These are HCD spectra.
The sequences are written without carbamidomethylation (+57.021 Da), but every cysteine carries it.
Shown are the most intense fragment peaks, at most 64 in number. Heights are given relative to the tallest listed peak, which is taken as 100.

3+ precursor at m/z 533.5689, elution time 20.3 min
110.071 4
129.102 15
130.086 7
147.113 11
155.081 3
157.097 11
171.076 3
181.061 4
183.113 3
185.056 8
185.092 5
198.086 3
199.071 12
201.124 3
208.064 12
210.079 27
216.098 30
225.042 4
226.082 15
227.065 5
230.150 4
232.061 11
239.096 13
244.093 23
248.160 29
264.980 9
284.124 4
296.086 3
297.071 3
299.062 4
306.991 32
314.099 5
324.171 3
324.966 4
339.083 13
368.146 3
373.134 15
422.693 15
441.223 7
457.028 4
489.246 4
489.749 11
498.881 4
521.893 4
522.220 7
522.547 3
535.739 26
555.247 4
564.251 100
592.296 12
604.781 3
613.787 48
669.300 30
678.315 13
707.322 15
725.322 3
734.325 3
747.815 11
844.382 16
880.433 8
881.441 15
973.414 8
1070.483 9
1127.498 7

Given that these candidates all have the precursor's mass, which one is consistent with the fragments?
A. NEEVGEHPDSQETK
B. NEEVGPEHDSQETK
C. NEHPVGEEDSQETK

B - NEEVGPEHDSQETK. b and y ions that find a matching peak: 12 for A, 15 for B and 6 for C.

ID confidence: 99%
Peak labels: y10^2 = 564.251; y11^2 = 613.787; y12-18^2 = 669.300; a2 = 216.098; y2 = 248.160; y9^2 = 535.739; b2 = 244.093; y7 = 844.382; b3 = 373.134; b2-18 = 226.082; y6 = 707.322; y1-18 = 129.102; y7^2 = 422.693; y12^2 = 678.315; y5 = 592.296; y1 = 147.113; int. VG = 157.097; y9 = 1070.483; y8 = 973.414; y1-17 = 130.086; y10 = 1127.498; b2-17 = 227.065; y2-18 = 230.150; y10-18^2 = 555.247; imm. H = 110.071; int. GPE = 284.124; y13-17^2 = 734.325; y11-18^2 = 604.781; int. GP = 155.081